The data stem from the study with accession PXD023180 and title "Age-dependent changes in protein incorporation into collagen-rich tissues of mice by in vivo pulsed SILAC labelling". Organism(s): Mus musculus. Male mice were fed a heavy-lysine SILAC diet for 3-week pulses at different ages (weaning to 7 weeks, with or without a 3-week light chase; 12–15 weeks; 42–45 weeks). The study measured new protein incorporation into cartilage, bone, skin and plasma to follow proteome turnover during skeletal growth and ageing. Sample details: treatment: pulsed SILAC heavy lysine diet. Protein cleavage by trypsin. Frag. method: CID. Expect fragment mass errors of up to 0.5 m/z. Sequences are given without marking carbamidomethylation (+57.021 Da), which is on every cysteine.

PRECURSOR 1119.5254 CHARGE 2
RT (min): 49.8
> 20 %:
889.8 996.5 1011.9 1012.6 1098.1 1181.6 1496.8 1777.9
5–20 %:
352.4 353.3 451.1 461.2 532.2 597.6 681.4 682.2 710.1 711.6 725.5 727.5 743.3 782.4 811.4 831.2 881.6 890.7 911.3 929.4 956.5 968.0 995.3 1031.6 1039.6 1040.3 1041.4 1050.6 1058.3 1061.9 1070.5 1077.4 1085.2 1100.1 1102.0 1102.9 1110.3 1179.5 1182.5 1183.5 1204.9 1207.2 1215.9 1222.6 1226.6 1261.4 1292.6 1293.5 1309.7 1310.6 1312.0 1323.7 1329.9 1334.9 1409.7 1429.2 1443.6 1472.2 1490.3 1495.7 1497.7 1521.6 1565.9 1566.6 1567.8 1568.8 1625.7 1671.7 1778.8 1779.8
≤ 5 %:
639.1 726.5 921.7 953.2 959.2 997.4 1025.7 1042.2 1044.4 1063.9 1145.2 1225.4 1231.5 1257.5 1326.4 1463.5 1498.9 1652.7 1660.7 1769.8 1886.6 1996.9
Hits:
- DTPFPNAWQGQGEETQVEAK(+6.02) [secure, 99%]
Chemical formula: C91[13C]6H142N26O35
Matched intensity: 41%
Backbone bonds with an ion: 9 of 19
Source protein: Adipocyte enhancer-binding protein 1 (Aebp1, Q640N1)
Protein's organism: Mus musculus
Precursor neutral mass: 2237.036 Da
Order not fixed by the main ion series: D1-T2, P3-F4, P5-N6, G10-Q11, G12-E14, T15-V17, E18-K20
Matched peaks: 1011.9 y18++, 889.8 y16++, 1181.6 y11, 996.5 y9, 1777.9 y16, 1495.7 y13, 1292.6 y12-NH3, 911.3 b8-H2O, 1778.8 y16 iso1, 681.4 y6, 725.5 b7-H2O, 353.3 y3, 1182.5 y11 iso1, 1309.7 y12, 1566.6 y14, 929.4 b8, 743.3 b7, 1039.6 b9-H2O, 682.2 y6 iso1, 461.2 b4, 1769.8 b16-NH3, 997.4 y9 iso1, 726.5 b7-H2O iso1, 1996.9 b18-H2O